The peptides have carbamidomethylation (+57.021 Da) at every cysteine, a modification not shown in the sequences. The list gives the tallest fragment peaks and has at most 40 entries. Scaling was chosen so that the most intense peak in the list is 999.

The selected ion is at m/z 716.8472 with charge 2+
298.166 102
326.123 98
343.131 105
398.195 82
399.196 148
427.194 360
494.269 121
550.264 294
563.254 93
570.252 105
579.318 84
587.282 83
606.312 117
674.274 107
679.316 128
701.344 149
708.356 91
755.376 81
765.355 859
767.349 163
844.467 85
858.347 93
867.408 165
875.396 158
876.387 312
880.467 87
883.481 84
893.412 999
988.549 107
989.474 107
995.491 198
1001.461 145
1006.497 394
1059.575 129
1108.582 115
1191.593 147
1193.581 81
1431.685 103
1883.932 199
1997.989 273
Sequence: [Delta:H(2)C(2)]-VDWLQSQSGVCK, 0.40
Marked peaks:
b3: 427.194
y5: 550.264
b6: 755.376
y7: 765.355
y8-H2O: 875.396
y8-NH3: 876.387
y8: 893.412
y9-NH3: 989.474
y9: 1006.497

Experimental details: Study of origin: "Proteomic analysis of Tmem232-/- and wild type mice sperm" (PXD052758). Source species: Mus musculus. Proteolysis: trypsin. Instrument used: timsTOF Pro. The peak lists were processed by MaxQuant, which moves fragments of known charge to their 1+ m/z.